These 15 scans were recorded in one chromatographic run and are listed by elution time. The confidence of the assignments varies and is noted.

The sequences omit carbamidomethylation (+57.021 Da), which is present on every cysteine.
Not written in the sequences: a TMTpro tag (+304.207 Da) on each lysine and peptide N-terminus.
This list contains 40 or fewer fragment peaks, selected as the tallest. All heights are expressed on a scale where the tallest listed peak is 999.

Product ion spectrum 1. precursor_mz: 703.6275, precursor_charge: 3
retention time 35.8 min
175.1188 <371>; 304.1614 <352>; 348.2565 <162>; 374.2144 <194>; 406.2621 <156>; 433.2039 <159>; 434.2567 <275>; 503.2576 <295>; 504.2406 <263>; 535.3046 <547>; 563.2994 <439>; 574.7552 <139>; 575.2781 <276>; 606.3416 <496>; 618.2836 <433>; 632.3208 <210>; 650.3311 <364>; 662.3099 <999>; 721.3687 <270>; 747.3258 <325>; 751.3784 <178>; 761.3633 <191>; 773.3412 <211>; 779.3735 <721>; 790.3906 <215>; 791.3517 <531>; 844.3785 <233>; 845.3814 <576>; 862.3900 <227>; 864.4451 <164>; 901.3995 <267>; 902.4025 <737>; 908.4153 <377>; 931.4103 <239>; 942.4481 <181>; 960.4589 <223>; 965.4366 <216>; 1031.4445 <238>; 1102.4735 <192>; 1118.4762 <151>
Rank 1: EESEEGNS(ph)AESAAEER picked at isotope +1
How sure: confident, 99%
Monoisotopic mass: 2106.8551 Da
Matched intensity: 65%
Protein: DNA (cytosine-5)-methyltransferase 1 (Dnmt1, P13864)
Organism: Mus musculus
Stretches of unproven order: N7-S8
Assigned peaks: y1 175.1188, y2 304.1614, a1 406.2621, y3 433.2039, b1 434.2567, y4 504.2406, a2 535.3046, b2 563.2994, y5 575.2781, b3-H2O 632.3208, b3 650.3311, y6 662.3099, a4 751.3784, b4-H2O 761.3633, y7-H2O 773.3412, b4 779.3735, y7 791.3517, y8-H2O 844.3785, y8-H2O 13C 845.3814, y8 862.3900, b5 908.4153, y9-H3PO4 931.4103, b6 965.4366, y11-H3PO4 1102.4735

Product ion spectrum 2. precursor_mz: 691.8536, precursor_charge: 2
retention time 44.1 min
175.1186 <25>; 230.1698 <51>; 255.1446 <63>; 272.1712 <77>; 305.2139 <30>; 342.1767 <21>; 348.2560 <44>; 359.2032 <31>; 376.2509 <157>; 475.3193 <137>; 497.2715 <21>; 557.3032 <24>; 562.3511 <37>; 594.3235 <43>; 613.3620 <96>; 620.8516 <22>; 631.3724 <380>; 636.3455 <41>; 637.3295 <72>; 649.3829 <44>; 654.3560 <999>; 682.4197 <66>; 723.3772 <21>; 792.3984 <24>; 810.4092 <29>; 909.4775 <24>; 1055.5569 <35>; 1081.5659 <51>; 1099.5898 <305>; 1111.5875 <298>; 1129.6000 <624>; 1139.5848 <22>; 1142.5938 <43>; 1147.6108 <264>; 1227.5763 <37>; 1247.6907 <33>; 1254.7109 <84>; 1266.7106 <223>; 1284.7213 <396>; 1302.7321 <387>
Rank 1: AVSS(ph)PPTSPR
How sure: confident, 99%
Monoisotopic mass: 1381.6927 Da
Matched intensity: 41%
Protein: Signal recognition particle subunit SRP72 (Srp72, F8VQC1)
Organism: Mus musculus
Stretches of unproven order: P6-T7
Assigned peaks: y1 175.1186, y2-NH3 255.1446, y2 272.1712, cleaved tag 305.2139, y3-NH3 342.1767, a1 348.2560, y3 359.2032, b1 376.2509, b2 475.3193, y5 557.3032, b3 562.3511, b4-H3PO4 631.3724, y6-H2O 636.3455, y6-NH3 637.3295, y6 654.3560, y7-H3PO4 723.3772, y8-H3PO4 810.4092, y9-H3PO4 909.4775

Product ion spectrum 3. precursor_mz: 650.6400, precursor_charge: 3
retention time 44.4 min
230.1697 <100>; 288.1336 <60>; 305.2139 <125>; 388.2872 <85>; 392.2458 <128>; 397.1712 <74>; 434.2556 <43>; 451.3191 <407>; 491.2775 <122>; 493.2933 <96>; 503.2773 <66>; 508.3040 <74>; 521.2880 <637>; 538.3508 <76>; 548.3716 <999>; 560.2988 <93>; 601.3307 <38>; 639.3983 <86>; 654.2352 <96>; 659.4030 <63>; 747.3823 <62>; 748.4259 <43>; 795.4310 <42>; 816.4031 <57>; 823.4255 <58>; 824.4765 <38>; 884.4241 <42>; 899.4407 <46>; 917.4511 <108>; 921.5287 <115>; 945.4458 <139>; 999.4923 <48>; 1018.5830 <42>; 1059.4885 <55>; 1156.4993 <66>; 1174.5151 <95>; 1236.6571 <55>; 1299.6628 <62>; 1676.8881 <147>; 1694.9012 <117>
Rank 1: SEPES(ph)ENDEPK picked at isotope +1
How sure: confident, 99%
Monoisotopic mass: 1947.8960 Da
Matched intensity: 60%
Protein: Lysine-specific demethylase 2B (Kdm2b, Q6P1G2)
Organism: Mus musculus
Stretches of unproven order: P3-E4, S5-E9
Assigned peaks: cleaved tag 305.2139, b1 392.2458, y1 451.3191, a2 493.2933, b2-H2O 503.2773, b2 521.2880, y2 548.3716, y3-H2O 659.4030, b4 747.3823, b5-H3PO4 816.4031, b6-H3PO4 945.4458, b7-H3PO4 1059.4885, b8-H3PO4 1174.5151

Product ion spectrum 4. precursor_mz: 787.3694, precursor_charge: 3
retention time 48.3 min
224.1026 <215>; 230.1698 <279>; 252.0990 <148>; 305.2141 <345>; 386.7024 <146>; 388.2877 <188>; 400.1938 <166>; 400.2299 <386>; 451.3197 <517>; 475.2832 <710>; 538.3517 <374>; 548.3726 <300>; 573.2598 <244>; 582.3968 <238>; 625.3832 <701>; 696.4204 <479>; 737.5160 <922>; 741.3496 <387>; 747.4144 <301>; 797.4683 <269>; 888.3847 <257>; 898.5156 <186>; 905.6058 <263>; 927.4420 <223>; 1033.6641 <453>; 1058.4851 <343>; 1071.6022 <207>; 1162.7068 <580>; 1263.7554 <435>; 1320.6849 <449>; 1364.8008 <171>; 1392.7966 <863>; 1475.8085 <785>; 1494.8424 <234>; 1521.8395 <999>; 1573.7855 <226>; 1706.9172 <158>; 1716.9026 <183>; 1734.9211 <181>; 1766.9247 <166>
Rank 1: ST(ph)PAM(ox)MNGQGSTTASSK
How sure: leaning, 75%
Other possibilities: S(ph)TPAM(ox)MNGQGSTTASSK [doubtful, 10%]
Protein: Zinc finger protein AEBP2 (Aebp2, Q9Z248)
Organism: Mus musculus
Assigned peaks for the leading candidate: cleaved tag 305.2141, y1 451.3197, b2-H3PO4 475.2832, y2 538.3517, b2 573.2598, y3 625.3832, y4 696.4204, b4 741.3496, y5 797.4683, b5 888.3847, y6 898.5156

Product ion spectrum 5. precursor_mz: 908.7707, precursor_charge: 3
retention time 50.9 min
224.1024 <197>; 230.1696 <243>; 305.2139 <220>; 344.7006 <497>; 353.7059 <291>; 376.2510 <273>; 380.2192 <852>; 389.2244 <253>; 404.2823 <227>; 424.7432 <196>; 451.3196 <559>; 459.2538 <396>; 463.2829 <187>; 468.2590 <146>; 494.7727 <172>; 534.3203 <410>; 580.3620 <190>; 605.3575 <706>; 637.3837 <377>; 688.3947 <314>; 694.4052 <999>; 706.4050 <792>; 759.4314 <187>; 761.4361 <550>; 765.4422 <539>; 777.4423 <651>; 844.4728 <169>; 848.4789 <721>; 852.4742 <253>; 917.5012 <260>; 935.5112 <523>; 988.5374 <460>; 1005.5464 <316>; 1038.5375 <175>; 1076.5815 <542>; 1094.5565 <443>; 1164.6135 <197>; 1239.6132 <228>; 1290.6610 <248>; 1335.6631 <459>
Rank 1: ASAATAASAASGS(ph)PGSGEGSAGGEK
How sure: fairly confident, 90%
Other possibilities: ASAATAASAAS(ph)GSPGSGEGSAGGEK [doubtful, 5%]
Monoisotopic mass: 2723.2896 Da
Matched intensity: 61%
Protein: Transcription intermediary factor 1-beta (Trim28, Q62318)
Organism: Mus musculus
Cleavage: one end was not made by the enzyme
Stretches of unproven order: A9-S11, G12-P14, G15-G17, E18-G19
Assigned peaks for the leading candidate: cleaved tag 305.2139, b1 376.2510, y1 451.3196, b2 463.2829, b3 534.3203, y2 580.3620, b4 605.3575, y3 637.3837, b5-H2O 688.3947, y4 694.4052, b5 706.4050, b6-H2O 759.4314, y5 765.4422, b6 777.4423, b7 848.4789, y6 852.4742, b8-H2O 917.5012, b8 935.5112, b9-H2O 988.5374, y8 1038.5375, b11 1164.6135, y11 1239.6132, b13-H3PO4 1290.6610

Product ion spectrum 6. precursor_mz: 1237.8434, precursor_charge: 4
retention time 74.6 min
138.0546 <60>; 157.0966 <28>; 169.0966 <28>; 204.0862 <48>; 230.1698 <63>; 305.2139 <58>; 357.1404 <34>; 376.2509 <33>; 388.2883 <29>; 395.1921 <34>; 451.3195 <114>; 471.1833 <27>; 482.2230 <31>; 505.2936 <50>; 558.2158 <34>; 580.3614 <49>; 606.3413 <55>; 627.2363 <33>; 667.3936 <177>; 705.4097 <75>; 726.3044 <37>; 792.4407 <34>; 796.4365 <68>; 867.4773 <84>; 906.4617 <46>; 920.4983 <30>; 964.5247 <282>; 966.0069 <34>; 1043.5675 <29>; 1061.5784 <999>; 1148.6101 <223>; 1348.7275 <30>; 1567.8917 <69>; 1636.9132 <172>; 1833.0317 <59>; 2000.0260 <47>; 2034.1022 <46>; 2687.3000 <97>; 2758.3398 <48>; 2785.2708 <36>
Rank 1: AETVSQSQKS(ph)PVSNYSECDAPGNSN(deam)SSVSISPPAESEK
How sure: tentative, 40%
Other possibilities: AETVSQSQKS(ph)PVSNYSECDAPGN(deam)SNSSVSISPPAESEK [tentative, 40%]; AETVSQSQKS(ph)PVSN(deam)YSECDAPGNSNSSVSISPPAESEK [doubtful, 5%]; AETVSQSQKS(ph)PVSNYSECDAPGNSNSSVSISPPAESEK picked at isotope +1 [doubtful, 5%]
Protein: MKIAA3013 protein (Scaf11, Q6ZPE9)
Organism: Mus musculus
Assigned peaks for the leading candidate: int(AP) 169.0966, cleaved tag 305.2139, b1 376.2509, int(PPAE) 395.1921, y1 451.3195, int(PGNSN(deam)) 471.1833, int(PPAES) 482.2230, b2 505.2936, int(PGNSN(deam)S) 558.2158, y2 580.3614, b3 606.3413, y3 667.3936, b4 705.4097, b5 792.4407, y4 796.4365, y5 867.4773, b6 920.4983, y6 964.5247, b12^2 966.0069, y7-H2O 1043.5675, y7 1061.5784, y8 1148.6101, y10 1348.7275, b9 1567.8917, b10-H3PO4 1636.9132, b12-H3PO4 1833.0317, b13-H2O 2000.0260, b14-H3PO4 2034.1022

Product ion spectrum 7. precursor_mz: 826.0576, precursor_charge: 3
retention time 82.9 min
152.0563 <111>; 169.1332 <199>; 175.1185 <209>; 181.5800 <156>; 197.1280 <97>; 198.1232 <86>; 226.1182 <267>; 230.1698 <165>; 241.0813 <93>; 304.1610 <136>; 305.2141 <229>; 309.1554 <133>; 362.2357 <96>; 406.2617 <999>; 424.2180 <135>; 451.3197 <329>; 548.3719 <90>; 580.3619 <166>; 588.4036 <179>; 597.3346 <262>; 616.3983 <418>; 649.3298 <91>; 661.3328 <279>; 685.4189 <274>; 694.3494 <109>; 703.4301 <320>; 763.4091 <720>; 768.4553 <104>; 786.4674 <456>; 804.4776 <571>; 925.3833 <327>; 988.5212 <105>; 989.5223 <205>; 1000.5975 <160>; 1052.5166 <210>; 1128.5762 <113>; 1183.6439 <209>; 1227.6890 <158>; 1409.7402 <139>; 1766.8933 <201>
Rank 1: TPISTPVSGT(ph)PQPS(ph)PM(ox)IER picked at isotope +1
How sure: leaning, 75%
Other possibilities: TPISTPVS(ph)GTPQPS(ph)PM(ox)IER picked at isotope +1 [doubtful, 25%]
Protein: BAR/IMD domain-containing adapter protein 2-like 1 (Baiap2l1, Q9DBJ3)
Organism: Mus musculus
Assigned peaks for the leading candidate: int(PV-CO) 169.1332, y1 175.1185, int(PV) 197.1280, int(PQ-CO) 198.1232, int(PQ) 226.1182, y2 304.1610, cleaved tag 305.2141, b1 406.2617, a3 588.4036, y5-CH4SO 597.3346, b3 616.3983, y5 661.3328, b4-H2O 685.4189, b4 703.4301, b5-H2O 786.4674, b5 804.4776, y7 925.3833, b7 1000.5975, y9-H3PO4 1052.5166, b10-H3PO4 1227.6890

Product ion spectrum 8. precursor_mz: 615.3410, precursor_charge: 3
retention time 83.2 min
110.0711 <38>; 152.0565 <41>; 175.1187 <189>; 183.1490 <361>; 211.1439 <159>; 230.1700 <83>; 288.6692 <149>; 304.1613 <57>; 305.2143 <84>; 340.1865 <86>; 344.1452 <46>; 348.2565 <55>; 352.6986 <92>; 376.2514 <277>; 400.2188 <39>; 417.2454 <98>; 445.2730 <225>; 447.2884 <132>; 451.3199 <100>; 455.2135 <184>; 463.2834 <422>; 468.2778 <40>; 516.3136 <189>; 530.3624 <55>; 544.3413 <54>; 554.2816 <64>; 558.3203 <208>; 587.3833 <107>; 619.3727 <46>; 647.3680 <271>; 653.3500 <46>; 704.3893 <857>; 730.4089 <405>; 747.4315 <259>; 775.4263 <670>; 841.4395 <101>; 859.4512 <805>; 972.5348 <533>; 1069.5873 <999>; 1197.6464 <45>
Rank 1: ASP(ox)AGAPLEDVVIER
How sure: leaning, 75%
Assigned peaks: y1 175.1187, int(PL-CO) 183.1490, int(PL) 211.1439, y2 304.1613, cleaved tag 305.2143, int(PLE) 340.1865, int(EDV) 344.1452, a1 348.2565, b1 376.2514, y3-NH3 400.2188, y3 417.2454, b2-H2O 445.2730, int(PLED) 455.2135, b2 463.2834, y4 516.3136, int(PLEDV) 554.2816, b3-H2O 558.3203, a4 619.3727, b4 647.3680, int(PLEDVV) 653.3500, b5 704.3893, y6 730.4089, a6 747.4315, b6 775.4263, y7-H2O 841.4395, y7 859.4512, y8 972.5348, y9 1069.5873, y11 1197.6464

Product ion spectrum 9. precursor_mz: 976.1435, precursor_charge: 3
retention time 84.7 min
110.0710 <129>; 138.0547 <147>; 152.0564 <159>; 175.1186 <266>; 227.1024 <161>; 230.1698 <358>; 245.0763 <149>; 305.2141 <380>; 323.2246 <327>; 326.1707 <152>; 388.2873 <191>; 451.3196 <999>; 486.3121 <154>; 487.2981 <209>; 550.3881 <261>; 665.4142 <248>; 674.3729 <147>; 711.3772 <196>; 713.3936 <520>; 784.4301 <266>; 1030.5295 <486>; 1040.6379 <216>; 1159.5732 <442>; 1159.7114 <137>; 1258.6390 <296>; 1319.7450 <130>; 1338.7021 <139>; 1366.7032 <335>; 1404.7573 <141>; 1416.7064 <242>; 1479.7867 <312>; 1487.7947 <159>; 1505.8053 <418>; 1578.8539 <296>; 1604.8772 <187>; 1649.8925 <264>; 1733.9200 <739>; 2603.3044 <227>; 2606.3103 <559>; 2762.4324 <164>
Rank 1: KAYS(ph)FCGTVEYM(ox)APEVVNR picked at isotope +1
How sure: fairly confident, 95%
Monoisotopic mass: 2924.4099 Da
Matched intensity: 47%
Stretches of unproven order: K1-Y3, S4-M12, P14-E15, V16-N18
Assigned peaks: y1 175.1186, cleaved tag 305.2141, int(PEV) 326.1707, b3^2 486.3121, y4 487.2981, b6-H3PO4^2 674.3729, y6 713.3936, y7 784.4301, y9-CH4SO 1030.5295, b4-H3PO4 1040.6379, y10-CH4SO 1159.5732, y11-CH4SO 1258.6390, b7-H3PO4 1404.7573, y13-CH4SO 1416.7064, b8-H3PO4 1505.8053, b9-H3PO4 1604.8772, b10-H3PO4 1733.9200

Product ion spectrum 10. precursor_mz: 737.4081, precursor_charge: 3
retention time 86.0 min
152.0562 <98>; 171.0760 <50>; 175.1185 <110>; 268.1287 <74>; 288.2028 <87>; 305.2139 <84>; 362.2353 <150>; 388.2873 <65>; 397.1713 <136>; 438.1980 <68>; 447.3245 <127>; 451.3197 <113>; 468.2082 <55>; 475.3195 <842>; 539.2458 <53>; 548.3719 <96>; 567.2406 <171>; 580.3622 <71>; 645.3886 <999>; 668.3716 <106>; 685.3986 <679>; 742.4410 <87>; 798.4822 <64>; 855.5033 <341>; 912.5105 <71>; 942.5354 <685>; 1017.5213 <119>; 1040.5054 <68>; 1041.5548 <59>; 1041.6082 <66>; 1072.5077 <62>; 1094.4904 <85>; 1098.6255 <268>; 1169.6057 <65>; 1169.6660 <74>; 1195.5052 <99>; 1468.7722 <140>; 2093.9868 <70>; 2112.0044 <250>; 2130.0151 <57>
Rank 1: GLP(ox)GPP(ox)GEAGVSGLP(ox)GGIGLR
How sure: leaning, 75%
Assigned peaks: int(P(ox)G) 171.0760, y1 175.1185, int(P(ox)GP) 268.1287, y2 288.2028, cleaved tag 305.2139, b1 362.2353, int(PP(ox)GE) 397.1713, int(P(ox)GPP(ox)G) 438.1980, a2 447.3245, int(PP(ox)GEA) 468.2082, b2 475.3195, int(P(ox)GPP(ox)GE) 567.2406, b4 645.3886, y7-NH3 668.3716, y7 685.3986, b5 742.4410, y8 798.4822, b7 912.5105, y10 942.5354, b8 1041.5548, y11 1041.6082, y12 1098.6255, b10 1169.6057, y13 1169.6660, y16 1468.7722

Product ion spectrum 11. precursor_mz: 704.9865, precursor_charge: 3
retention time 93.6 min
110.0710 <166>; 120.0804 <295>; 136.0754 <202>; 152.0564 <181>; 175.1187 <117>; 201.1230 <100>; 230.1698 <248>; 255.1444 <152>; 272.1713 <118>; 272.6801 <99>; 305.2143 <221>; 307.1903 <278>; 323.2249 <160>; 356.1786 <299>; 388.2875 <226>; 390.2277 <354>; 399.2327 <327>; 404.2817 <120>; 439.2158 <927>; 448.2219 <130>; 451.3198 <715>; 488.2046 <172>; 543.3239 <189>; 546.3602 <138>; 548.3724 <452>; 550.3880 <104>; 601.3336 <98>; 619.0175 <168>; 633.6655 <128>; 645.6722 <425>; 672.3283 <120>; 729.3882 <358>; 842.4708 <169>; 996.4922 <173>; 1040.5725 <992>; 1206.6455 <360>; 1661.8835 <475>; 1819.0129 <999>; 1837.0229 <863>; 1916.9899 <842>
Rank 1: T(ph)RS(ph)PS(ph)PTLGESLAPR
How sure: confident, 99%
Monoisotopic mass: 2111.9380 Da
Matched intensity: 27%
Protein: Pleckstrin homology-like domain family B member 1 (Phldb1, Q6PDH0)
Organism: Mus musculus
Stretches of unproven order: T1-S5, P6-T7, G9-E10, S11-A13
Assigned peaks: y1 175.1187, y2-NH3 255.1444, y2 272.1713, b2-H3PO4^2 272.6801, cleaved tag 305.2143, b3-H3PO4^2 356.1786, b5-H3PO4^2 488.2046, y5 543.3239, precursor-H3PO4^3 672.3283, y7 729.3882, y8 842.4708, y10 1040.5725, y12-H3PO4 1206.6455

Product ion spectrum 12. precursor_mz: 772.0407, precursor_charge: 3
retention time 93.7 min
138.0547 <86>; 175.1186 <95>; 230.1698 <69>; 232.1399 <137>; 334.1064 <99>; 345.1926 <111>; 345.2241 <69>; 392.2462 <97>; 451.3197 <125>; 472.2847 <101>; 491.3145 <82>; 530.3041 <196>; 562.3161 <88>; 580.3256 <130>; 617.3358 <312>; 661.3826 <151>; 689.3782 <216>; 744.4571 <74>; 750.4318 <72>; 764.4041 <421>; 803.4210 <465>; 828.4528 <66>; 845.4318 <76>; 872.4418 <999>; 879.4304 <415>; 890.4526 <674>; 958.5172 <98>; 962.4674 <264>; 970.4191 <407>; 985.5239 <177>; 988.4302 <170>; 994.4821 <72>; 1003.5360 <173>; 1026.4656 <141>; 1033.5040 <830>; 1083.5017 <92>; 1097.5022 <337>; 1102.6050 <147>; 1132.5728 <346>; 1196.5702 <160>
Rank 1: STSIGSST(ph)PVFSMSSPISR picked at isotope +2
How sure: doubtful, 15%
Other possibilities: STSIGSSTPVFSMSS(ph)PISR picked at isotope +2 [doubtful, 10%]; STSIGS(ph)STPVFSMSSPISR picked at isotope +2 [doubtful, 5%]; STSIGSS(ph)TPVFSMSSPISR picked at isotope +2 [doubtful, 5%]
Assigned peaks for the leading candidate: y1 175.1186, b1 392.2462, y4 472.2847, b3-H2O 562.3161, b3 580.3256, b5 750.4318

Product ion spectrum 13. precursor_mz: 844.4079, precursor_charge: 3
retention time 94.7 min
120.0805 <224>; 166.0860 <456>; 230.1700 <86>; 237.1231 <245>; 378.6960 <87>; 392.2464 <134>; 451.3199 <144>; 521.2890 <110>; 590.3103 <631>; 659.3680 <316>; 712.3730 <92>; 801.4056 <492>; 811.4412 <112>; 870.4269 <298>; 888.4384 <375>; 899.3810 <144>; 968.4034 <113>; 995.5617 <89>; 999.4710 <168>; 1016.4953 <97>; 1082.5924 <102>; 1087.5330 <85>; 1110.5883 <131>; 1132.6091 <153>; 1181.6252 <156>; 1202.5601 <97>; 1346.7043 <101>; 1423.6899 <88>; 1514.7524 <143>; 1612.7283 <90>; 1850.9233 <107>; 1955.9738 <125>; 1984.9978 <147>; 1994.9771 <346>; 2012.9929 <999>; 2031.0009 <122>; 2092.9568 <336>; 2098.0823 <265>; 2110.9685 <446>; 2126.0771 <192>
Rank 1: SES(ph)PNSQADVGRPLSGSGIAAF
How sure: confident, 99%
Monoisotopic mass: 2530.2026 Da
Matched intensity: 67%
Protein: Serine/threonine-protein kinase LATS1 (Lats1, Q8BYR2)
Organism: Mus musculus
Cleavage: one end was not made by the enzyme
Stretches of unproven order: S3-N5, S6-A8, D9-V10, G11-R12, P13-G18, I19-A20
Assigned peaks: F immonium 120.0805, y1 166.0860, y2 237.1231, b1 392.2464, b2 521.2890, b3-H3PO4 590.3103, b5-H3PO4 801.4056, b6-H3PO4 888.4384, b5 899.3810, b6-H2O 968.4034, b7-H3PO4 1016.4953, b8-H3PO4 1087.5330, y12 1132.6091, b9-H3PO4 1202.5601, y14 1346.7043, b12-H3PO4 1514.7524, b12 1612.7283, b17-H3PO4 1955.9738, b18-H3PO4 2012.9929, b18-H2O 2092.9568, b18 2110.9685, b19-H3PO4 2126.0771

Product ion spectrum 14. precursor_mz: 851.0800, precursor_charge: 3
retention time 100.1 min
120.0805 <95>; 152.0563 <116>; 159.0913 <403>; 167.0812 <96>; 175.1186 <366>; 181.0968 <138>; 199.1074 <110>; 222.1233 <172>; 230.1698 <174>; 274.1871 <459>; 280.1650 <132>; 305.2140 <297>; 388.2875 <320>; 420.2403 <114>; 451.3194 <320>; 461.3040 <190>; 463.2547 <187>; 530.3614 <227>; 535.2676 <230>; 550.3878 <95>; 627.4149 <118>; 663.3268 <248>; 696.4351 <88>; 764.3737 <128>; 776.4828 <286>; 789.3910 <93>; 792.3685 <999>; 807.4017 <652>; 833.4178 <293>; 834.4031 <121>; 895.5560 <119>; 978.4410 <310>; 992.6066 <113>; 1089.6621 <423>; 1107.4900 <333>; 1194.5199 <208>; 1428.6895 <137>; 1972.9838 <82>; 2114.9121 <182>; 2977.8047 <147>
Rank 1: DDQEWESTS(ph)PPKPTVF
How sure: fairly confident, 90%
Other possibilities: DDQEWEST(ph)SPPKPTVF [doubtful, 5%]
Monoisotopic mass: 2550.2176 Da
Matched intensity: 52%
Protein: Death-associated protein 1 (Dap, Q91XC8)
Organism: Mus musculus
Cleavage: one end was not made by the enzyme
Stretches of unproven order: T8-S9, P13-F16
Assigned peaks for the leading candidate: F immonium 120.0805, W immonium 159.0913, int(PT-H2O) 181.0968, int(PT) 199.1074, cleaved tag 305.2140, b1 420.2403, y4 463.2547, int(PK) 530.3614, b2 535.2676, int(PPK) 627.4149, b3 663.3268, a4 764.3737, b4 792.3685, y5 895.5560, b5 978.4410, y6 992.6066, y7 1089.6621, b6 1107.4900, b7 1194.5199

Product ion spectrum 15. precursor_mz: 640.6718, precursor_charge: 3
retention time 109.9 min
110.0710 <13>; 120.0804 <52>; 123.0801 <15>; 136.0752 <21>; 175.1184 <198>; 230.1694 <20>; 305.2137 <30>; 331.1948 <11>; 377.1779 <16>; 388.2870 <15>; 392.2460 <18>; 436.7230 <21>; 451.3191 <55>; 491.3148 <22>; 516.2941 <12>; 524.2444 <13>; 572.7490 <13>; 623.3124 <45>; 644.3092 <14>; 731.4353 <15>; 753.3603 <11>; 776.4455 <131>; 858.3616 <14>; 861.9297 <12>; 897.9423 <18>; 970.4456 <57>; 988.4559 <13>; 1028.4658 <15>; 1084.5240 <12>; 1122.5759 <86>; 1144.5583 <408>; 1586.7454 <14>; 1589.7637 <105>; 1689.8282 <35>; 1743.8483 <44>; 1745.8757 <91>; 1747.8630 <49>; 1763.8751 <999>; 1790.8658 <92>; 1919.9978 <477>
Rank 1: SVLGDVGITEVFSDR, carrying a sodium ion in place of a proton (+21.982 Da) at an undetermined site
How sure: fairly confident, 90%
Protein: Alpha-1-antiproteinase (SERPINA1, P34955)
Organism: Bos taurus
Assigned peaks: F immonium 120.0804, y1 175.1184, cleaved tag 305.2137, y3 377.1779, b1 392.2460, b2 491.3148, y4 524.2444, y5 623.3124, b5 776.4455, y7-NH3 858.3616, y9-NH3 1028.4658, y10 1144.5583, b14 1745.8757, precursor 1919.9978

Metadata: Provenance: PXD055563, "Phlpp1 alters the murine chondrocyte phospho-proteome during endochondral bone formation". The sample derives from Mus musculus. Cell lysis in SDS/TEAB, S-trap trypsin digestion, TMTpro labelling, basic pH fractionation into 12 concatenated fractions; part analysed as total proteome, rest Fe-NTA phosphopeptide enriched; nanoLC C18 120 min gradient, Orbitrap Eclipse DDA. Recorded for this sample: material: chondrocytes; extract: phosphopeptide enriched (Fe-NTA); fraction: 03. enzyme=trypsin.